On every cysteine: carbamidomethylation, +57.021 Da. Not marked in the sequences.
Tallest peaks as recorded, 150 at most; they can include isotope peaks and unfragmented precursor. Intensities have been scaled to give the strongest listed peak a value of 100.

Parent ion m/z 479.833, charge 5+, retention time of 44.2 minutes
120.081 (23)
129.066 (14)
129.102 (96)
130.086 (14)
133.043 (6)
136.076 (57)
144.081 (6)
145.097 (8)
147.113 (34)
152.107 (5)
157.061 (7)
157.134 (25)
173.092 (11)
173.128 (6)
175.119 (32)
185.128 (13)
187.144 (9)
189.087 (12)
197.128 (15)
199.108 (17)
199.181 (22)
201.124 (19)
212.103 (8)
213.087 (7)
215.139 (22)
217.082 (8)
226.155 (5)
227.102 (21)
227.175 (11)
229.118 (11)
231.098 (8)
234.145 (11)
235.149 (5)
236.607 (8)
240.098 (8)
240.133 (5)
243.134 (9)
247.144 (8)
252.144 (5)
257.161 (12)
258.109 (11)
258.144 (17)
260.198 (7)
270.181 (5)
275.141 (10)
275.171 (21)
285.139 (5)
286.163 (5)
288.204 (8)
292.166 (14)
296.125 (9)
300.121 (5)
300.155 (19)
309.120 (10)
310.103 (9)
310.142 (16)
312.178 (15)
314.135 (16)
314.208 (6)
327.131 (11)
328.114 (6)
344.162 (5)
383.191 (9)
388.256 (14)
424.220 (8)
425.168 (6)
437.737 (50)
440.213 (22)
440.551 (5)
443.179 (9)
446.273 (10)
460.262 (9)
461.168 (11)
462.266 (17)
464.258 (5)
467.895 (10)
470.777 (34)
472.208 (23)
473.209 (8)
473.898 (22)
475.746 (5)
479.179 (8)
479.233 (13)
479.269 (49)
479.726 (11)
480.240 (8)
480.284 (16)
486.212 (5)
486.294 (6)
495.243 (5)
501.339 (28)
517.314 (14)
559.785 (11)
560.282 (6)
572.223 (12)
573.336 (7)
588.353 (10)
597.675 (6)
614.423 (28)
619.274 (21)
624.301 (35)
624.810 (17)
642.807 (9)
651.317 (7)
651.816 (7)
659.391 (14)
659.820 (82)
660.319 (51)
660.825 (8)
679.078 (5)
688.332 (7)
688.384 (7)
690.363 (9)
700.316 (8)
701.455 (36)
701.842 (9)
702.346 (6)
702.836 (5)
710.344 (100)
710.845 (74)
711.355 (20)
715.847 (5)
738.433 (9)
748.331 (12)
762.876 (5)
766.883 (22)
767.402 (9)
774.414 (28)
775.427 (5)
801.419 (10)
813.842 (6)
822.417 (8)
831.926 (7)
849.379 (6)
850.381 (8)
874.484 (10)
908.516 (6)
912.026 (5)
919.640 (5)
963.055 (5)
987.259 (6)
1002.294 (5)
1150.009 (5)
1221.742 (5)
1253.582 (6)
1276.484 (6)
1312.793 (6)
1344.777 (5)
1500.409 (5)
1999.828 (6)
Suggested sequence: YKPESEELTAERITEFCHR, 0.99
Calculated monoisotopic mass: 2394.1274 Da | Share of listed intensity explained: 34% | Bonds covered: 10 of 18 | Protein match: Protein disulfide-isomerase (P4HB, P07237) | Taxon: Homo sapiens | Neutral mass: 2394.129 Da | Order not fixed by the main ion series: Y1-K2, P3-E7, R12-E15
Fragment assignments:
- 710.344: y11++
- 659.820: y10++
- 710.845: y11++ isotope
- 136.076: imm Y
- 660.319: y10++ isotope
- 624.301: y9++
- 175.119: y1
- 120.081: imm F
- 472.208: y3
- 766.883: y12++
- 473.898: y11+++
- 440.213: y10+++
- 619.274: y4
- 310.142: y4++
- 314.135: internal PES
- 312.178: y2
- 292.166: b2
- 572.223: internal PESEE
- 559.785: y8++
- 275.141: b2-NH3
- 296.125: internal PES-H2O
- 443.179: internal PESE
- 473.209: y3 isotope
- 236.607: y3++
- 660.825: y10++ 2nd isotope
- 133.043: imm C(cam)
- 560.282: y8++ isotope
- 440.551: y10+++ isotope

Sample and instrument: Taxon: Homo sapiens. The sample: clinical group: histologically normal; time: fetal; material: gut; extract: basic reversed-phase peptide fractionation; method: basic reversed-phase fractionation, LTQ Orbitrap Elite; fraction: 03. Protein digestion was performed with trypsin. The method of fragmentation was HCD.